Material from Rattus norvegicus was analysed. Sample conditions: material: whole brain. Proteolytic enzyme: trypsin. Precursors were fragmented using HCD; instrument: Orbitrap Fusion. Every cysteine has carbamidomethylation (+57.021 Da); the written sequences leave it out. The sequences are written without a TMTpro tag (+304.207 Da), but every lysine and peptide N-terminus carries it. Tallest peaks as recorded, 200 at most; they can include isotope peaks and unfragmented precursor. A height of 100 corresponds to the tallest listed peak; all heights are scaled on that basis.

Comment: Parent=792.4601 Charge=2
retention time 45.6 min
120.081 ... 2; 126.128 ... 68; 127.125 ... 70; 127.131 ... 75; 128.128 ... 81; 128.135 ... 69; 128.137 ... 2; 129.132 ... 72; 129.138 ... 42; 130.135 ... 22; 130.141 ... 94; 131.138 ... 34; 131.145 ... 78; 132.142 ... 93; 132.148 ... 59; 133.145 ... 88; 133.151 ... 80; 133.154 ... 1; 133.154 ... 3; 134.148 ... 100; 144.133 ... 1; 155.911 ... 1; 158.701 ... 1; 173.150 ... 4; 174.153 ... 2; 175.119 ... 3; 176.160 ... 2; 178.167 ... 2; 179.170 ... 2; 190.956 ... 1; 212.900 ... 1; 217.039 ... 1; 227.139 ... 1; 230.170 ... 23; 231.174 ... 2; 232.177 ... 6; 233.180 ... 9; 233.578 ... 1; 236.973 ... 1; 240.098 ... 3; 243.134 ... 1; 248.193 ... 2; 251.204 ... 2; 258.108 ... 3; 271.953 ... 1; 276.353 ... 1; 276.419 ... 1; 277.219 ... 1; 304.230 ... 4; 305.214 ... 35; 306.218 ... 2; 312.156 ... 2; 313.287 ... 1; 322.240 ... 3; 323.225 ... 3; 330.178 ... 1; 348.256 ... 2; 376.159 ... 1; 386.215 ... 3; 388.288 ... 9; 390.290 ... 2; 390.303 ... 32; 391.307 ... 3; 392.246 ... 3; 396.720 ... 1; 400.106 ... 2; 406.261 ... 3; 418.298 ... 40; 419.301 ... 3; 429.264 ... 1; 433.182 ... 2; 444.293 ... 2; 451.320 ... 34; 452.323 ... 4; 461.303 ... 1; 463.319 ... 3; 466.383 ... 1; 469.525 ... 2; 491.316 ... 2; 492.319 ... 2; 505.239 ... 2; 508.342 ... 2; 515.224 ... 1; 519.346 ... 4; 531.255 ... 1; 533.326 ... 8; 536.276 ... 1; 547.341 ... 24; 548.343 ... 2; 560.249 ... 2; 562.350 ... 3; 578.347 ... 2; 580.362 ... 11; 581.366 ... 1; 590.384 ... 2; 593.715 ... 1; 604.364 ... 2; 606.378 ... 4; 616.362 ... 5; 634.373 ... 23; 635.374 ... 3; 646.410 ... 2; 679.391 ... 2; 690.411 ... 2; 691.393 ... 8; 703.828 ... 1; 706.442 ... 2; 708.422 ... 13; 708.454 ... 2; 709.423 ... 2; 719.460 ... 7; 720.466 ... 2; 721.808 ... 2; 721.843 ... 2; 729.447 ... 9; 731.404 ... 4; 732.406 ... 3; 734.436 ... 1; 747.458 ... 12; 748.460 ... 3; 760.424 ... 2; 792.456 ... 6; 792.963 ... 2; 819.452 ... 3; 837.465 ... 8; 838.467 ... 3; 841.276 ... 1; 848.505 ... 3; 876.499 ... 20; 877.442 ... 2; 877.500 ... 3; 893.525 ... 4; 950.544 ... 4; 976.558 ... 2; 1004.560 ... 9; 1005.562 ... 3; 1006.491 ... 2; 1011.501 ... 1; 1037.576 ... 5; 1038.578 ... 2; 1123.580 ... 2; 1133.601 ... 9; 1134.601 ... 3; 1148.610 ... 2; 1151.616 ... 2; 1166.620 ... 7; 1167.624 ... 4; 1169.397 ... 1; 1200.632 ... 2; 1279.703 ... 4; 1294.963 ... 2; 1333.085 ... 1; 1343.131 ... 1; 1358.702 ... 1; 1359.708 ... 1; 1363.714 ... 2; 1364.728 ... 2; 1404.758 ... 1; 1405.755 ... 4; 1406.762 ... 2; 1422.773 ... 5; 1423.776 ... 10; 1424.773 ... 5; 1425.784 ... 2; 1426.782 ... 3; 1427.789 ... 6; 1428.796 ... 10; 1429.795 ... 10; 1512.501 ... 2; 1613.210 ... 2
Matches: {"IESLEQEK": "high"}
PTMs: only the fixed ones
Formula: C57[13C]14H120N12[15N]4O23
Theoretical neutral mass: 1582.9063 Da
Bond coverage: 7 of 7
Protein match: Protein phosphatase 1 regulatory subunit 12A (Ppp1r12a, Q10728)
Species: Rattus norvegicus
Fragment annotation: 126.128 is reporter, 127.125 is reporter, 127.131 is reporter, 128.128 is reporter, 128.135 is reporter, 128.137 is reporter, 129.132 is reporter, 129.138 is reporter, 130.135 is reporter, 130.141 is reporter, 131.138 is reporter, 131.145 is reporter, 132.142 is reporter, 132.148 is reporter, 133.145 is reporter, 133.151 is reporter, 133.154 is reporter, 133.154 is reporter, 134.148 is reporter, 240.098 is int. EQ-18, 243.134 is int. LE, 258.108 is int. EQ, 305.214 is cleaved tag, 306.218 is cleaved tag 13C, 390.303 is a1, 391.307 is a1 13C, 418.298 is b1, 419.301 is b1 13C, 451.320 is y1, 452.323 is y1 13C, 519.346 is a2, 547.341 is b2, 548.343 is b2 13C, 562.350 is y2-18, 580.362 is y2, 581.366 is y2 13C, 606.378 is a3, 616.362 is b3-18, 634.373 is b3, 635.374 is b3 13C, 690.411 is y3-18, 691.393 is y3-17, 708.422 is y3, 709.423 is y3 13C, 719.460 is a4, 720.466 is a4 13C, 729.447 is b4-18, 747.458 is b4, 748.460 is b4 13C, 792.456 is p^2+, 792.963 is p^2+ 13C, 819.452 is y4-18, 837.465 is y4, 838.467 is y4 13C, 848.505 is a5, 876.499 is b5, 877.500 is b5 13C, 950.544 is y5, 976.558 is a6, 1004.560 is b6, 1005.562 is b6 13C, 1037.576 is y6, 1038.578 is y6 13C, 1133.601 is b7, 1134.601 is b7 13C, 1148.610 is y7-18, 1166.620 is y7, 1167.624 is y7 13C